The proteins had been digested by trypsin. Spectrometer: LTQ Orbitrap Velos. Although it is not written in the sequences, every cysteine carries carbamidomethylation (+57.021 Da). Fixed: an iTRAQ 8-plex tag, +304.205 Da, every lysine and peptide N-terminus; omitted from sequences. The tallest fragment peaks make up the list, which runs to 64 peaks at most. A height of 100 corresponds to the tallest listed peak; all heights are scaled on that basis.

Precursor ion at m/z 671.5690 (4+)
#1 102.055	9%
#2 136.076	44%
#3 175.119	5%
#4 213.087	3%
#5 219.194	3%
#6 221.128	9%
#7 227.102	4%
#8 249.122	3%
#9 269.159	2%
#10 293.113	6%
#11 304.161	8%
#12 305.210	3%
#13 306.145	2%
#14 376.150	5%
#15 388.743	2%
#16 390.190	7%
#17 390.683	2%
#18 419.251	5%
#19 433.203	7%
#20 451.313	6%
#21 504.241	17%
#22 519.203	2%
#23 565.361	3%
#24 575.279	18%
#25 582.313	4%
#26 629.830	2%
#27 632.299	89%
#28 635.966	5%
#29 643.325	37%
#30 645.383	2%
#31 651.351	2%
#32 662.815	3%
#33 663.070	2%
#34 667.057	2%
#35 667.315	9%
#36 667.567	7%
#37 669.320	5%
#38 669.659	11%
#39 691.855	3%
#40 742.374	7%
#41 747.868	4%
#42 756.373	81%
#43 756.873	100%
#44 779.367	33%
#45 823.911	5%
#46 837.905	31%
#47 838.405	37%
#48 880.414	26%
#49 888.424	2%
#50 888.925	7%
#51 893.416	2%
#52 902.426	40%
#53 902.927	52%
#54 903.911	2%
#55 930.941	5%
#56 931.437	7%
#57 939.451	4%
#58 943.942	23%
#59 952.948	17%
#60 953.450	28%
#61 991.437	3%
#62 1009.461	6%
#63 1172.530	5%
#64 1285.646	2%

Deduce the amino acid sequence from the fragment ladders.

With m/z 671.5690 and charge 4+, the precursor has a neutral mass of 2682.247 Da.

From a start of water plus a proton (19.018), the y ions read from the C-terminal end:
y1 175.119: +156.101 = R
y2 304.161: +129.042 = E
y3 433.203: +129.042 = E
y4 504.241: +71.038 = A
y5 575.279: +71.038 = A
y6 632.299: +57.020 = G
y7 779.367: +147.068 = F
y8 880.414: +101.047 = T
y9 1009.461: +129.047 = E
y10 1172.530: +163.069 = Y
MH+ minus the last y ion: 1510.72 = a stretch of undetermined residues

b series from the N-terminal end, starting value H+ (1.007):
b1 419.251: +418.244 = N with the terminal +304.21
b2 582.313: +163.062 = Y
b? 1285.646: +703.333 = a stretch of undetermined residues

Joining the ladders at b 1285.646 and y 1172.530: 226.09 = a gap, perhaps E + P

From these steps alone: NY{703.333}{226.09}YETFGAAEER.

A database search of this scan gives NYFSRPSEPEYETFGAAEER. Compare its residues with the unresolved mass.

703.333 Da is FSRPSE, whose residues add up to 703.329.
226.09 Da is PE, whose residues add up to 226.095.
Total: 2682.250 Da calculated, 2682.247 Da from the precursor.

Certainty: very strong
Assigned peaks: imm. E 102.06; imm. Y 136.08; y1 175.12; int. TF-CO 221.13; int. EP 227.10; int. TF 249.12; int. EY 293.11; y2 304.16; tag ion 305.21; int. TFG 306.15; y7++ 390.19; b1 419.25; y3 433.20; y4 504.24; y5 575.28; b2 582.31; y6 632.30; b8++ 643.33; parent-NH3++++ 667.32; parent-NH3++++ isotope 667.57; b9++ 691.86; b10-NH3++ 747.87; b10++ 756.37; b10++ isotope 756.87; y7 779.37; b11++ 837.91; b11++ isotope 838.41; y8 880.41; b12-H2O++ 893.42; b12++ 902.43; b12++ isotope 902.93; b13-H2O++ 943.94; b13++ 952.95; b13++ isotope 953.45; y9-H2O 991.44; y9 1009.46; y10 1172.53; b8 1285.65